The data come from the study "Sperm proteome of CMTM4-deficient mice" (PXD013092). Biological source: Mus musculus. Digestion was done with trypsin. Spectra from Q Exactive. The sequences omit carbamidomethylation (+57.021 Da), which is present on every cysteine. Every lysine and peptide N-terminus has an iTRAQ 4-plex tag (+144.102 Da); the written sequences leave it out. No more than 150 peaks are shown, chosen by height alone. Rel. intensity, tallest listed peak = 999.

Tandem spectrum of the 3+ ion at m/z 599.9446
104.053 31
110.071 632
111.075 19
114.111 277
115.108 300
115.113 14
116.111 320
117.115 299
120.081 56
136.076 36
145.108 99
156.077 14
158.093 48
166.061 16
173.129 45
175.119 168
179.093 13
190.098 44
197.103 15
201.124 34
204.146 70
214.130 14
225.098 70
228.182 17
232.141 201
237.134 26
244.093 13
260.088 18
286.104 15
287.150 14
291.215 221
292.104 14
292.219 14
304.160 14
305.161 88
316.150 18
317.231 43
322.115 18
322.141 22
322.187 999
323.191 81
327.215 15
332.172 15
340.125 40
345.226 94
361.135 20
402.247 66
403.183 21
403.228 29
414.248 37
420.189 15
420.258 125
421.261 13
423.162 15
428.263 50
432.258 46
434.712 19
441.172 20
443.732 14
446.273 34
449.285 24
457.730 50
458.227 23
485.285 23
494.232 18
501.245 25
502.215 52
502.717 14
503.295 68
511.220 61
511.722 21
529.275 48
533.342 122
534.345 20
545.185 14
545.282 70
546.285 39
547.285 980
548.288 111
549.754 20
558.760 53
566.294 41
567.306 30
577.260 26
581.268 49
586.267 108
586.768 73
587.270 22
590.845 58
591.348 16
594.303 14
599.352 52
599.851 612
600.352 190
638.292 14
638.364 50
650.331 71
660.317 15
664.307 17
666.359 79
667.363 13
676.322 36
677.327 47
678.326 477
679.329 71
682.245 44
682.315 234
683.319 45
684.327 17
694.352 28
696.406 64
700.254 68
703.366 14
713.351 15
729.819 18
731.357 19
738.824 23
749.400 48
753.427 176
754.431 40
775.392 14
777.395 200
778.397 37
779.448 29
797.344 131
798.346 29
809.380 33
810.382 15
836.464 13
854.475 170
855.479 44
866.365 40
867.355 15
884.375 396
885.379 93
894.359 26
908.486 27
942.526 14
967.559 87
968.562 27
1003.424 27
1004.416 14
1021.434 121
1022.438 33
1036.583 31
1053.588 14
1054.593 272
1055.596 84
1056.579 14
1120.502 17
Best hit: SLSDMVHSDTSGDFR
ID confidence: confident, 99%
PTMs: only the fixed ones
Mass error: -0.1 ppm
Explained intensity: 66%
Cleavages seen: 13 of 14
Protein: Annexin A13 (Anxa13, Q99JG3)
Residues: 295-309
Species: Mus musculus
Neutral mass: 1796.812 Da
Interpreted peaks: Imm-M 104.053 | Imm-H 110.071 | Imm-H+i 111.075 | reporter 114.111 | reporter 115.108 | reporter 115.113 | reporter 116.111 | reporter 117.115 | Imm-F 120.081 | whole tag 145.108 | y1-NH3 158.093 | int LS-CO 173.129 | y1 175.119 | int HS-CO 197.103 | int LS 201.124 | a1 204.146 | int HS 225.098 | b1 232.141 | int VH 237.134 | int SGD 260.088 | y2-NH3 305.161 | int LSD 316.150 | a2 317.231 | int HSD-H2O 322.115 | y2 322.187 | y2+i 323.191 | b2-H2O 327.215 | int HSD 340.125 | b2 345.226 | int DTSG 361.135 | b3-H2O 414.248 | y3-NH3 420.189 | b3 432.258 | int HSDT 441.172 | b7^2 457.730 | y4 494.232 | b8^2 501.245 | y9-H2O^2 502.215 | y9-H2O^2+i 502.717 | y9^2 511.220 | y9^2+i 511.722 | b4-H2O 529.275 | b4 547.285 | b4+i 548.288 | b9-H2O^2 549.754 | b9^2 558.760 | y5 581.268 | a5 650.331 | b5-H2O 660.317 | y6-H2O 664.307 | b5 678.326 | b5+i 679.329 | y6 682.315 | y6+i 683.319 | y6+2i 684.327 | b13-H2O^2 729.819 | b13^2 738.824 | a6 749.400 | b6 777.395 | b6+i 778.397 | y7 797.344 | y7+i 798.346 | y8-H2O 866.365 | y8-NH3 867.355 | y8 884.375 | y8+i 885.379 | y9-H2O 1003.424 | y9 1021.434 | y9+i 1022.438 | y10 1120.502